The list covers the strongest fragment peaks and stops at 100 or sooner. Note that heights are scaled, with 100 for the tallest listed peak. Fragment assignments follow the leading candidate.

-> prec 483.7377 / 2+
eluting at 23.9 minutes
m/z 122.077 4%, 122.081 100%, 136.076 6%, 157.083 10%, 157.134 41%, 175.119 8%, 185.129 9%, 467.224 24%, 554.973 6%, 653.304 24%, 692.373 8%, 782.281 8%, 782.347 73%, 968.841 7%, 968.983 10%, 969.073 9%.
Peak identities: 175.119 = y1 +R, 467.224 = y3 +YE, 653.304 = y4 +W, 782.347 = y5 +E, 185.129 = b2 +AI, 157.134 = a2, 136.076 = Imm-Y
Best hit: AIEWYER - 98%
Modifications: none | Calculated monoisotopic mass: 965.4607 Da | Precursor error: +0.2 ppm | Explained intensity: 53% | Backbone bonds with an ion: 4 of 6 | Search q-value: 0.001 | Species: Spironucleus salmonicida | Neutral mass: 965.461 Da | Residues whose order the peaks leave open: A1-I2, Y5-E6

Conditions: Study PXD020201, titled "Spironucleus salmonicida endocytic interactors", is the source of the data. The sample was prepared from Spironucleus salmonicida. The sample: extract: native anti-HA co-immunoprecipitation eluate. For digestion, trypsin was used. Acquired on Orbitrap Fusion Lumos.